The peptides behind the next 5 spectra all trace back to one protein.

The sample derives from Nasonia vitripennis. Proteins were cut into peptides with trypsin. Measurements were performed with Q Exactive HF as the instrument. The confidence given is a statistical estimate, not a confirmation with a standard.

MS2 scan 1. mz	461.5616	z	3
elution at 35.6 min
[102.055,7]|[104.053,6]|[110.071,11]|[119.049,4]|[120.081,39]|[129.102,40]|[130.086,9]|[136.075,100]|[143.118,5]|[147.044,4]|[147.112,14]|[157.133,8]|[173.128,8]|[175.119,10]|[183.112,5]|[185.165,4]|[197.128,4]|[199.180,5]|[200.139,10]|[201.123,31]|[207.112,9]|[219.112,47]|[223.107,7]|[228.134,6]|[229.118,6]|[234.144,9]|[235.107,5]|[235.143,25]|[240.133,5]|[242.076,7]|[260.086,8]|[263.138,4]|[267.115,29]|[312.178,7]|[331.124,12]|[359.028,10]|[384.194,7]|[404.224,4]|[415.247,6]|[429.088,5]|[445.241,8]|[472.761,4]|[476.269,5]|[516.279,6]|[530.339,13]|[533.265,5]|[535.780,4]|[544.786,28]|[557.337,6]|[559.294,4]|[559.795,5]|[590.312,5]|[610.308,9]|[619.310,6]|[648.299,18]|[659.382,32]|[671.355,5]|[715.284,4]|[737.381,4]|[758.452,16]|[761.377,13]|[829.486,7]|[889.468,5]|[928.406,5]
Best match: YMGSDAVENLRK
ID confidence: 99%
Marked peaks: y1 147.112; y4 530.339; y5 659.382; y6 758.452; y7 829.486; y7 2+ 415.247; y8 2+ 472.761; y9 2+ 516.279; y10 2+ 544.786; y11 2+ 610.308; y1-H2O 129.102; y1-NH3 130.086; y3-NH3 2+ 200.139; y10-H2O 2+ 535.780; a2 267.115; GSD-H2O internal 242.076; GSD internal 260.086; GSDA internal 331.124; immonium E 102.055; immonium M 104.053; immonium Y 136.075
Apparently also in the isolation window: YVVEKLDEATGR (3+, m/z 460.58): y1 175.119; b2 263.138; y4 404.224; y5 533.265; y7 761.377; y8 889.468

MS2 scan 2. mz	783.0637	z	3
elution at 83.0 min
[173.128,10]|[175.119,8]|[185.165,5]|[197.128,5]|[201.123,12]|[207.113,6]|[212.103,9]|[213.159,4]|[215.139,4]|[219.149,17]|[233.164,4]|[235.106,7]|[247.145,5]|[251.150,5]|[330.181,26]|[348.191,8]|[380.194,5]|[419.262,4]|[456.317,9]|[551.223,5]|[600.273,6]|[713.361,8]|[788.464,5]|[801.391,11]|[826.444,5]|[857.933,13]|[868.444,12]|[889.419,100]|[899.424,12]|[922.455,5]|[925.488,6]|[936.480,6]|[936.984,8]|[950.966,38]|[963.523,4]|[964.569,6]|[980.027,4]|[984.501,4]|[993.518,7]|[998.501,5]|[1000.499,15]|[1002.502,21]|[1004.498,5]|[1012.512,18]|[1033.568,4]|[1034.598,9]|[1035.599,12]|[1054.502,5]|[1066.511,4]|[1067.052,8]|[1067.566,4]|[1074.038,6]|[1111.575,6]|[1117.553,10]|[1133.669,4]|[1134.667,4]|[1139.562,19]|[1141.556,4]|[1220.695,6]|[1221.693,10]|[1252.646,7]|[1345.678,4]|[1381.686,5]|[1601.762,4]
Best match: ISFVGELGYELHIPLQSC(+57.02)ER
ID confidence: 99%
Marked peaks: y1 175.119; y4 551.223; y7 889.419; y8 1002.502; y9 1139.562; y10 1252.646; y11 1381.686; y13 1601.762; y13 2+ 801.391; y14 2+ 857.933; y15 2+ 922.455; y16 2+ 950.966; y17 2+ 1000.499; y18 2+ 1074.038; y19 2+ 1117.553; b2 201.123; b3 348.191; b12 1345.678; y8-H2O 984.501; b3-H2O 330.181; a2 173.128; SF-CO internal 207.113; FV-CO internal 219.149; SF internal 235.106; FV internal 247.145; LH internal 251.150; ELH internal 380.194

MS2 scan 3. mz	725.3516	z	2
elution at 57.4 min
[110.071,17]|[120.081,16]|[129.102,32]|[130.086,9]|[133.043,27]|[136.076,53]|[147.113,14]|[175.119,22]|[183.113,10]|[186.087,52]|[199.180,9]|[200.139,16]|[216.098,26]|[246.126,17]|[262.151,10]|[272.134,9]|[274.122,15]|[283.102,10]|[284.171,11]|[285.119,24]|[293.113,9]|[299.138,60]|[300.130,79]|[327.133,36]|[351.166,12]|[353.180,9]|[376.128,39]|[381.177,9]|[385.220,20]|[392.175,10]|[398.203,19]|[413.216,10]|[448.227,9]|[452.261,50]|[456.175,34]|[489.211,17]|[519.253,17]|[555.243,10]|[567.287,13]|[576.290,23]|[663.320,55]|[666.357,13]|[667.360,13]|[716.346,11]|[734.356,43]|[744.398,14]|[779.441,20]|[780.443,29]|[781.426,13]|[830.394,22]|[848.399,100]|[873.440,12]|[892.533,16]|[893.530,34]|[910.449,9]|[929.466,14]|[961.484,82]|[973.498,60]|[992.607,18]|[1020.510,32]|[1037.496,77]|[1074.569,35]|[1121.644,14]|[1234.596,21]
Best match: TNC(+57.02)LLNASGAWSR
ID confidence: 99%
Marked peaks: y1 175.119; y2 262.151; y3 448.227; y5 576.290; y6 663.320; y7 734.356; y8 848.399; y9 961.484; y10 1074.569; y11 1234.596; b2 216.098; b3 376.128; b4 489.211; y8-H2O 830.394; immonium C(cam) 133.043
Apparently also in the isolation window: YYEVILVDPAHK (2+, m/z 723.88): y1 147.113; y2 284.171; b2 327.133; y4 452.261; b3 456.175; b4 555.243; y5 567.287; y6 666.357; y7 779.441

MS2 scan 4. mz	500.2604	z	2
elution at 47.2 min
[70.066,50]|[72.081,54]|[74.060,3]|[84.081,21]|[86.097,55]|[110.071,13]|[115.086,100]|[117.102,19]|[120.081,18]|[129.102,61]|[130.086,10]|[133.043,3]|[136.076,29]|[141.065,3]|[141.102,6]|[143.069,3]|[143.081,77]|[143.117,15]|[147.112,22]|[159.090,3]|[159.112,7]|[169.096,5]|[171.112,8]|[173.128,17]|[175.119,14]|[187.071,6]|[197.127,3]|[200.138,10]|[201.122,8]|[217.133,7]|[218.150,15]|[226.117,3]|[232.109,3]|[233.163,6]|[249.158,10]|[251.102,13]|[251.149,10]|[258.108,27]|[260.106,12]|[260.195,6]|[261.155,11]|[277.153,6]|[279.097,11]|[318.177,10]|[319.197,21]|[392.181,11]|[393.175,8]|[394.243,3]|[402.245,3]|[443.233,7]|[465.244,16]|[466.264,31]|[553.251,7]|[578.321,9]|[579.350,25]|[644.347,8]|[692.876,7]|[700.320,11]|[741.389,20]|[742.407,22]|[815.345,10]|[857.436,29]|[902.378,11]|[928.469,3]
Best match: AADYIFTAK
ID confidence: 99%
Marked peaks: y1 147.112; y2 218.150; y3 319.197; y4 466.264; y5 579.350; y6 742.407; y7 857.436; y8 928.469; b2 143.081; b3 258.108; y1-H2O 129.102; y1-NH3 130.086; y2-H2O 200.138; y2-NH3 201.122; a2 115.086; AD internal 187.071; YI-CO internal 249.158; DY-CO internal 251.102; YI internal 277.153; DY internal 279.097; DYI internal 392.181; immonium T 74.060; immonium K-NH3 84.081; immonium L/I 86.097; immonium F 120.081; immonium Y 136.076

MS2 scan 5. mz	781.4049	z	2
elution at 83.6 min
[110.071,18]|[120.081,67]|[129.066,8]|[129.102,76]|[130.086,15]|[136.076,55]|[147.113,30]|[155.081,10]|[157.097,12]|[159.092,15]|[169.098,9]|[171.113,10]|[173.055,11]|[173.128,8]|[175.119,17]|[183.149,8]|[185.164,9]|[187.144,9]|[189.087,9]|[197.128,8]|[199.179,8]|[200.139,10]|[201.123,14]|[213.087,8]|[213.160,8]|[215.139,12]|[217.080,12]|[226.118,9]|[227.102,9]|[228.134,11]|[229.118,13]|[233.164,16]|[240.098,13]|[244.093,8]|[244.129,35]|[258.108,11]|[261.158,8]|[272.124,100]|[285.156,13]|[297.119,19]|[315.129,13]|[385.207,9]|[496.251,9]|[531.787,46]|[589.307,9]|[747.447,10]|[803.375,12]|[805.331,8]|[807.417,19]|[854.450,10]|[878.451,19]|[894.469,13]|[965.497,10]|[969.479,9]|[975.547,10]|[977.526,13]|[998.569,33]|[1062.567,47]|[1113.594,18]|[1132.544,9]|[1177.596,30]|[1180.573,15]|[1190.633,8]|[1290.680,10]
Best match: DGVIDPAM(+15.99)MTAALIK
ID confidence: 90%
Could also be: DGVIDPAMM(+15.99)TAALIK [10%]
Localization is not certain.
Marked peaks (first sequence): y1 147.113; y7 747.447; y8 894.469; y10 1062.567; y10 2+ 531.787; y11 1177.596; y11 2+ 589.307; y12 1290.680; b2 173.055; b3 272.124; b4 385.207; y1-H2O 129.102; y1-NH3 130.086; y10-CH4SO 998.569; y11-CH4SO 1113.594; a3 244.129

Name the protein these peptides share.
Sarcosine dehydrogenase (A0A7M7H5V6).

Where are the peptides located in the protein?
DGVIDPAMMTAALIK (229-243), TNCLLNASGAWSR (285-297), AADYIFTAK (610-618), ISFVGELGYELHIPLQSCER (747-766), YMGSDAVENLRK (825-836).

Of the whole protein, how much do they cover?
They account for 69 of the protein's 939 residues (7%).